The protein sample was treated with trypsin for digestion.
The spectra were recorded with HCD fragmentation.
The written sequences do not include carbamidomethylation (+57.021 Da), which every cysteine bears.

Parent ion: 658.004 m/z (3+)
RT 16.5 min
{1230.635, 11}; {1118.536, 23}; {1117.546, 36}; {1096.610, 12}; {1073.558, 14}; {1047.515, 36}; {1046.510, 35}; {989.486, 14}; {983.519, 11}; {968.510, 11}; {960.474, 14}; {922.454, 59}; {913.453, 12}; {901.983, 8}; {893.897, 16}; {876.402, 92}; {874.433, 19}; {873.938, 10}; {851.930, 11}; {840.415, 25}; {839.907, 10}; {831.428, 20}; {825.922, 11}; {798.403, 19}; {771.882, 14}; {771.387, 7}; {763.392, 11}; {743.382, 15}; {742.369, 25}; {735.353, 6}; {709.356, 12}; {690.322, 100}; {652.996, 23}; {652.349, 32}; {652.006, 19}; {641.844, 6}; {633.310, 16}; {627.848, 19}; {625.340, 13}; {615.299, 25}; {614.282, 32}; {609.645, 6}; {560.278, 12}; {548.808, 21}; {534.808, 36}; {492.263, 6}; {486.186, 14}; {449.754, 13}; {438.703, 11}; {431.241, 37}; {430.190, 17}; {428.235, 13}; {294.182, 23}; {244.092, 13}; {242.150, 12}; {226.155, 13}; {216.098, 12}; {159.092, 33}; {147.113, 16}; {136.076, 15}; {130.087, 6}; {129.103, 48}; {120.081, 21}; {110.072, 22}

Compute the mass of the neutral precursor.
Evaluating 3 × (m/z − 1.00728) gives 1970.990 Da.

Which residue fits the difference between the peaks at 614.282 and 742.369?
They sit 128.087 apart, and that matches lysine (K) (residue mass 128.095).

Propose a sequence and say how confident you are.
KPGSEDKLAGLWGSDHFK [confident, 99%]

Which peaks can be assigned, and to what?
147.113 y1+; 294.182 y2+; 431.241 y3+; 633.310 y5+; 690.322 y6+; 876.402 y7+; 438.703 y7++; 989.486 y8+; 1046.510 y9+; 1117.546 y10+; 1230.635 y11+; 873.938 y16++; 922.454 y17++; 226.155 b2+; 614.282 b6+; 742.369 b7+; 428.235 b8++; 983.519 b10+; 492.263 b10++; 1096.610 b11+; 548.808 b11++; 641.844 b12++; 771.387 b15++; 839.907 b16++; 913.453 b17++; 129.103 y1-H2O+; 130.087 y1-NH3+; 430.190 y7-NH3++; 652.006 precursor-H2O+++; 242.150 internal LAG; 486.186 internal PGSED; 110.072 immonium H; 120.081 immonium F; 159.092 immonium W; 874.433 y16++ iso1; 1047.515 y9+ iso1

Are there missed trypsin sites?
1 missed: after K7.